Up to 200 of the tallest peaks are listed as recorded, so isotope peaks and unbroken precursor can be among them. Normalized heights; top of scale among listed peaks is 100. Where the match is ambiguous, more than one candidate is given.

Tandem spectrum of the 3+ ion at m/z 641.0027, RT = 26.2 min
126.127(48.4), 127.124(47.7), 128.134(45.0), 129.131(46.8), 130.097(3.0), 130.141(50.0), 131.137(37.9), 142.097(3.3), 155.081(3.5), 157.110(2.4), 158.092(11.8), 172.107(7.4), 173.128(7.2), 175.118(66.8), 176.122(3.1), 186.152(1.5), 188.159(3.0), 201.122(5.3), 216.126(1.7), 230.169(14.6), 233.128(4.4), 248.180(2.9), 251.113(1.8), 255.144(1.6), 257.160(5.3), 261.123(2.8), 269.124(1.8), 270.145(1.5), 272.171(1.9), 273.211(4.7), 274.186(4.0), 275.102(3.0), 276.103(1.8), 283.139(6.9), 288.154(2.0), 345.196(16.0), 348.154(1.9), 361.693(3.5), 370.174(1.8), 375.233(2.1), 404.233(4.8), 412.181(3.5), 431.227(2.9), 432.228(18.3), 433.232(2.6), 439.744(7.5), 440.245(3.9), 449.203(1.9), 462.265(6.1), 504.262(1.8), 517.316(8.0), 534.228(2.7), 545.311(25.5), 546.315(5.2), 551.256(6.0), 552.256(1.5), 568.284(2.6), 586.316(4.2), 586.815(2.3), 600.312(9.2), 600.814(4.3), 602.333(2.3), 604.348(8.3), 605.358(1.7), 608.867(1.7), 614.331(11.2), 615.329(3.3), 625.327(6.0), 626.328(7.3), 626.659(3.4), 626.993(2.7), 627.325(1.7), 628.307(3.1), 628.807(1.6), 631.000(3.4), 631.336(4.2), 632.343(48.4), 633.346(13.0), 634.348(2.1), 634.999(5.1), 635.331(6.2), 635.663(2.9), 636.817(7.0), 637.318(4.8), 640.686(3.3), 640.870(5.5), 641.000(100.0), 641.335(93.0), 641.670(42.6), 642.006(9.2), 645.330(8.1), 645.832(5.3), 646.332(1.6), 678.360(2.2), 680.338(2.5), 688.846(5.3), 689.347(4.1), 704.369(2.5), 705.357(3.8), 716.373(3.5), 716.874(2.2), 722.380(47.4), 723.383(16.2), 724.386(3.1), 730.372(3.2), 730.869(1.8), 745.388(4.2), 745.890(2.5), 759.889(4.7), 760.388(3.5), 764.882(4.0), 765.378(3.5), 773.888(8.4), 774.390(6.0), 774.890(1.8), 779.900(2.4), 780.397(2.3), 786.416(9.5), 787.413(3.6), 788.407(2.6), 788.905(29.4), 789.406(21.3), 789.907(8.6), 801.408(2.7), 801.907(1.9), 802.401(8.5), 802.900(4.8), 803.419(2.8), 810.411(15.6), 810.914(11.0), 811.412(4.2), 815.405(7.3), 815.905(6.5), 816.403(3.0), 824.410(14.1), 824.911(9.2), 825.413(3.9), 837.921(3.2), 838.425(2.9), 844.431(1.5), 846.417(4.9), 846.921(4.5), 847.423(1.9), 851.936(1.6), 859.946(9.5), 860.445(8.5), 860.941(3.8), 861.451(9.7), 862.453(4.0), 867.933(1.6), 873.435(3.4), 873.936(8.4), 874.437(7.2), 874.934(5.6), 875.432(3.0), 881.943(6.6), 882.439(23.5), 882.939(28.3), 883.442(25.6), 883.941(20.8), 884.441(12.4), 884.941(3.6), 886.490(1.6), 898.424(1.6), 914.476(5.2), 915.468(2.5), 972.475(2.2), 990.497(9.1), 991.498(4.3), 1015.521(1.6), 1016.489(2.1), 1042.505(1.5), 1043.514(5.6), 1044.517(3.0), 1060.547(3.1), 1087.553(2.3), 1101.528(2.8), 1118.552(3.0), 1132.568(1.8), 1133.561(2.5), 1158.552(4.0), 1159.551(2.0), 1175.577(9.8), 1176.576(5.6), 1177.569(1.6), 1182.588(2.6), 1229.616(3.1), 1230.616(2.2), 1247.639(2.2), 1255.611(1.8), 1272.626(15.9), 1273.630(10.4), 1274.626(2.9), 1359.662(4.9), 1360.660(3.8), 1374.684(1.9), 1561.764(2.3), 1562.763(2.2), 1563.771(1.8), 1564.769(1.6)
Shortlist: {"[TMT6plex]-DSLSPGQERPYSTVR": "99%"}
Monoisotopic mass: 1919.9904 Da; Precursor error: -2.1 ppm; Cleavages seen: 13 of 14; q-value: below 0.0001; Neutral mass: 1919.986 Da
Peak identities: 641.000 is precursor+++ | 641.335 is precursor+++ isotope | 175.118 is y1 | 130.141 is reporter | 126.127 is reporter | 632.343 is b4 | 127.124 is reporter | 722.380 is y6 | 129.131 is reporter | 128.134 is reporter | 641.670 is precursor+++ 2nd isotope | 131.137 is reporter | 788.905 is y14++ | 545.311 is b3 | 789.406 is y14++ isotope | 432.228 is b2 | 723.383 is y6 isotope | 345.196 is b1 | 1272.626 is y11-NH3 | 230.169 is intact tag | 824.410 is b13++ | 633.346 is b4 isotope | 158.092 is y1-NH3 | 614.331 is b4-H2O | 1273.630 is y11-NH3 isotope | 1175.577 is y10-NH3 | 861.451 is y7-NH3 | 786.416 is b6 | 600.312 is b9++ | 824.911 is b13++ isotope | 642.006 is precursor+++ 3rd isotope | 990.497 is y8-NH3 | 789.907 is y14++ 2nd isotope | 773.888 is b12++ | 873.936 is b14++ | 604.348 is a4 | 645.330 is y11++ | 517.316 is a3 | 439.744 is y7++ | 815.405 is b13-H2O++ | 874.437 is b14++ isotope | 173.128 is int. SL-CO | 636.817 is y11-NH3++ | 283.139 is int. PGQ | 815.905 is b13-H2O++ isotope | 635.331 is precursor-H2O+++ isotope | 462.265 is y4 | 625.327 is y5 | 774.390 is b12++ isotope | 874.934 is b14++ 2nd isotope | 1043.514 is b8 | 1176.576 is y10-NH3 isotope | 257.160 is y2-NH3 | 201.122 is int. SL | 688.846 is y12++ | 645.832 is y11++ isotope | 914.476 is b7 | 546.315 is b3 isotope | 634.999 is precursor-H2O+++ | 1359.662 is y12-NH3 | 404.233 is a2 | 637.318 is y11-NH3++ isotope | 233.128 is int. PY-CO | 600.814 is b9++ isotope | 991.498 is y8-NH3 isotope | 745.388 is y13++ | 689.347 is y12++ isotope | 764.882 is b12-H2O++ | 274.186 is y2 | 862.453 is y7-NH3 isotope | 440.245 is y7++ isotope | 825.413 is b13++ 2nd isotope | 705.357 is y6-NH3 | 1360.660 is y12-NH3 isotope | 787.413 is b6 isotope | 412.181 is int. PGQE | 155.081 is int. PG | 765.378 is b12-H2O++ isotope | 361.693 is y6++ | 730.372 is b11++ | 724.386 is y6 2nd isotope | 176.122 is y1 isotope | 816.403 is b13-H2O++ 2nd isotope | 1118.552 is y9-NH3 | 875.432 is b14++ 3rd isotope | 1044.517 is b8 isotope | 431.227 is y7-NH3++ | 1274.626 is y11-NH3 2nd isotope | 635.663 is precursor-H2O+++ 2nd isotope | 261.123 is int. PY | 433.232 is b2 isotope | 568.284 is int. PGQER | 1182.588 is b9-NH3 | 680.338 is y12-NH3++ | 704.369 is y6-H2O | 745.890 is y13++ isotope | 779.900 is y14-H2O++ | 780.397 is y14-H2O++ isotope | 375.233 is y3 | 634.348 is b4 2nd isotope | 288.154 is int. SLS | 449.203 is int. PYST | 348.154 is int. PYS | 774.890 is b12++ 2nd isotope | 730.869 is b11++ isotope | 504.262 is y8++ | 1015.521 is a8 | 1177.569 is y10-NH3 2nd isotope | 646.332 is y11++ 2nd isotope | 270.145 is int. SLS-H2O

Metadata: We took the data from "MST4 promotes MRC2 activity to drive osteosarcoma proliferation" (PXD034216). The material is from Homo sapiens. Sample conditions: strain: SaOS-2; material: osteosarcoma cells; tmt mix: MST4 overexpression and empty vector control, three replicates each. The digestion used trypsin. The measurements used Orbitrap Fusion as the mass spectrometer and HCD for fragmentation.